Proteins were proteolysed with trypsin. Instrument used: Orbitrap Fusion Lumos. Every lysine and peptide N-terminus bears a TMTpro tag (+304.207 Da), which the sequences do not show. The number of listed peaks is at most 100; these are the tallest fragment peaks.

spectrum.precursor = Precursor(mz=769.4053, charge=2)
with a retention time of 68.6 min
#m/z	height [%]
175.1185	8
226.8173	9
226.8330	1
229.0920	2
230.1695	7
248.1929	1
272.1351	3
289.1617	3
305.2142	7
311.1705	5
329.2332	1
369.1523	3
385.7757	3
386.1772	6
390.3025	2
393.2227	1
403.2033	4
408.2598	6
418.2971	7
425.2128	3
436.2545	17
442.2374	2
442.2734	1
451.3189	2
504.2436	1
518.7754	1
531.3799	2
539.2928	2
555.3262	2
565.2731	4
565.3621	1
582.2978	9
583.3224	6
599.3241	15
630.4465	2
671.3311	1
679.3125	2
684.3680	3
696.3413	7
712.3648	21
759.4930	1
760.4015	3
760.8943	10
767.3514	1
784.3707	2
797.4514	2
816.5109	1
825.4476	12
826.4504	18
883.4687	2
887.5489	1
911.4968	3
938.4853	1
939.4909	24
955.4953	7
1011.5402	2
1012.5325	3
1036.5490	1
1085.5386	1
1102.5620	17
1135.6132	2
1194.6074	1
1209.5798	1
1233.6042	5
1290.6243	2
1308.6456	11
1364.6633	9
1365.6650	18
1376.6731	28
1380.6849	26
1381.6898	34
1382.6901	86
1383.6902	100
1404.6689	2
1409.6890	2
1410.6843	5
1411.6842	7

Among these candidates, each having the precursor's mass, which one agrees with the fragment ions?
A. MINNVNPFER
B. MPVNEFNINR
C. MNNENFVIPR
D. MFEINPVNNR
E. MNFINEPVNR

Answer D: MFEINPVNNR. The b and y ions that match come to 3 for A, 4 for B, 3 for C, 14 for D and 4 for E.

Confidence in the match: very high
Annotation: 175.1185 is y(1)+ | 289.1617 is y(2)+ | 403.2033 is y(3)+ | 599.3241 is y(5)+ | 826.4504 is y(7)+ | 955.4953 is y(8)+ | 1102.5620 is y(9)+ | 436.2545 is b(1)+ | 583.3224 is b(2)+ | 712.3648 is b(3)+ | 825.4476 is b(4)+ | 939.4909 is b(5)+ | 1036.5490 is b(6)+ | 1135.6132 is b(7)+ | 272.1351 is y(2)-NH3+ | 386.1772 is y(3)-NH3+ | 582.2978 is y(5)-NH3+ | 696.3413 is y(6)-NH3+ | 1085.5386 is y(9)-NH3+ | 408.2598 is a(1)+ | 555.3262 is a(2)+ | 684.3680 is a(3)+ | 797.4514 is a(4)+ | 911.4968 is a(5)+ | 760.4015 is p-H2O++ | 760.8943 is p-NH3++ | 311.1705 is int NPV | 425.2128 is int NPVN | 504.2436 is int FEIN | 305.2142 is intact tag